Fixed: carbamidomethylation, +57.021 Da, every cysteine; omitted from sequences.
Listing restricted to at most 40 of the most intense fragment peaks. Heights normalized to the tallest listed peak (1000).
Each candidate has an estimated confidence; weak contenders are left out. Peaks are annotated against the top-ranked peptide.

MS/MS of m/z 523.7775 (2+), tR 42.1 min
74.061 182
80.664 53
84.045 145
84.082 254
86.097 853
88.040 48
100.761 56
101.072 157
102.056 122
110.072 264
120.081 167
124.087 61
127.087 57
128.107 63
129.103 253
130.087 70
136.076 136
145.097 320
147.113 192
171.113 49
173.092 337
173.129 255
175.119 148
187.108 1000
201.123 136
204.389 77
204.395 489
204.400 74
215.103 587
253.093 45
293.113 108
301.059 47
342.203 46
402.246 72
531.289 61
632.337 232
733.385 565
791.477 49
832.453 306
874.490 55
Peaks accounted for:
175.119: y1+ +R
402.246: y4+ +GGL
531.289: y5+ +E
632.337: y6+ +T
733.385: y7+ +T
832.453: y8+ +V
215.103: b2+ +DV
88.040: a1+
187.108: a2+
171.113: GL internal
173.129: VT-CO internal
201.123: VT internal
74.061: immonium T
84.045: immonium E-H2O
86.097: immonium L/I
102.056: immonium E
Interpretation: DVVTTEGGLR
Estimated probability: 99%
Elemental formula: C43H75N13O17
Mass error: +0.1 ppm
Precursor neutral mass: 1045.540 Da
Order taken from the database: D1-V2, G7-L9

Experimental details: Cleaved with trypsin. Instrument used: Q Exactive.